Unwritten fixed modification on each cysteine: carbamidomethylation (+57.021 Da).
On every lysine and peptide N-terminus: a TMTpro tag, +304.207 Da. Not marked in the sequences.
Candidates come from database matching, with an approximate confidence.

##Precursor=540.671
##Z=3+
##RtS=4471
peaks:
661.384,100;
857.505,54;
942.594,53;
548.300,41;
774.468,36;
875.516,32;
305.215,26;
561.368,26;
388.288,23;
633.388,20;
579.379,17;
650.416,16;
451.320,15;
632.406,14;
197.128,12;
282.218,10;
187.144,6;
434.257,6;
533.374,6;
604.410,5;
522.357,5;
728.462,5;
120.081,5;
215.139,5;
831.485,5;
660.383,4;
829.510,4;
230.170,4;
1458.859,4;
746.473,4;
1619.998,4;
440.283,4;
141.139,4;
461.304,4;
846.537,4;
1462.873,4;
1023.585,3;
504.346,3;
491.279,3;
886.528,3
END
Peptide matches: {"EGGLLT[Dehydrated]LAGAK": "55%"}
Identified fragments: 451.32 is y1 +K; 522.36 is y2 +A; 579.38 is y3 +G; 650.42 is y4 +A; 846.54 is y6 +T[Dehydrated]L; 434.26 is b1 +E; 491.28 is b2 +G; 548.30 is b3 +G; 661.38 is b4 +L; 774.47 is b5 +L; 857.51 is b6 +T[Dehydrated]; 504.35 is y2-H2O; 561.37 is y3-H2O; 632.41 is y4-H2O; 633.39 is y4-NH3; 746.47 is y5-NH3; 829.51 is y6-NH3; 942.59 is y7-NH3; 1620.00 is prec; 197.13 is int LT[Dehydrated]; 305.22 is tag ion

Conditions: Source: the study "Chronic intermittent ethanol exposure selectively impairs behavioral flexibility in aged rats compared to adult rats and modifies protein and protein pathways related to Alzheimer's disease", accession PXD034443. Sample from Rattus norvegicus. Sample details: material: hippocampus; time: aged (70 weeks old at start); tmt mix: ethanol gavage and water gavage rats; fraction: 12. The proteins were cleaved with trypsin. What were the spectra measured on? Q Exactive HF.